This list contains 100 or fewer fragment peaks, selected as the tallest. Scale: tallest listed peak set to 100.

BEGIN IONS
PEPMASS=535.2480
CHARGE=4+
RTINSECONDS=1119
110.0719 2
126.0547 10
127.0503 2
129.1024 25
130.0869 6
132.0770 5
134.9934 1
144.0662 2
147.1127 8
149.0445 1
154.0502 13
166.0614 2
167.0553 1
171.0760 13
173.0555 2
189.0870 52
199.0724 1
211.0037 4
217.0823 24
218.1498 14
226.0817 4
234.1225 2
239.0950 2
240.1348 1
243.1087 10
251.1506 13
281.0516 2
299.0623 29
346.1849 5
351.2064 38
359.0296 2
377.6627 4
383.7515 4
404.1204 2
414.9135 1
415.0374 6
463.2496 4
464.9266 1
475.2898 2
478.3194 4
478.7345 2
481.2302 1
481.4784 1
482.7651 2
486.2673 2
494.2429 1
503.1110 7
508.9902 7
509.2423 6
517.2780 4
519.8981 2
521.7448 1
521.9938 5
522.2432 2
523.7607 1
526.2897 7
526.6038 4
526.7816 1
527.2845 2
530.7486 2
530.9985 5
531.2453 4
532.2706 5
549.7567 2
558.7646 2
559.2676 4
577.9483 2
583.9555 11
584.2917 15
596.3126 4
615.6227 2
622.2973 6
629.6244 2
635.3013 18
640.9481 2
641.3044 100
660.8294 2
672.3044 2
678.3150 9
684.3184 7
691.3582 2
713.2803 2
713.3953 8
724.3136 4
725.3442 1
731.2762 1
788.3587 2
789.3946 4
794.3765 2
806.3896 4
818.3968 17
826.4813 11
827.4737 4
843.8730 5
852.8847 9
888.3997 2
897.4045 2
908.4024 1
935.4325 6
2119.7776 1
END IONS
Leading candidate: SEGDGDKEEKKEDSEKEAK
ID confidence: 0.99
Modifications: none; Elemental formula: C85H140N24O40; Backbone bonds with an ion: 14 of 18; Protein: Serrate RNA effector molecule homolog (SRRT, Q9BXP5); Observed mass: 2136.963 Da; Stretches of unproven order: G5-D6, K7-E8, S14-E15, K16-E17
Fragment assignments:
129.1024	y1-H2O
130.0869	y1-NH3
147.1127	y1
173.0555	GD internal
189.0870	a2
199.0724	b2-H2O
217.0823	b2
218.1498	y2
346.1849	y6++
475.2898	y4
481.2302	y17++++
481.4784	y17++++ isotope
526.6038	y13+++
530.7486	precursor-H2O++++
530.9985	precursor-H2O++++ isotope
531.2453	precursor-H2O++++ 2nd isotope
532.2706	y9++
583.9555	y15+++
584.2917	y15+++ isotope
596.3126	y10++
622.2973	y16+++
640.9481	b17+++
641.3044	y17+++
660.8294	y11++
684.3184	y18+++
691.3582	y6
724.3136	b13++
806.3896	y7
935.4325	y8

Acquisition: Biological source: Homo sapiens. Tandem mass spectra were obtained by HCD.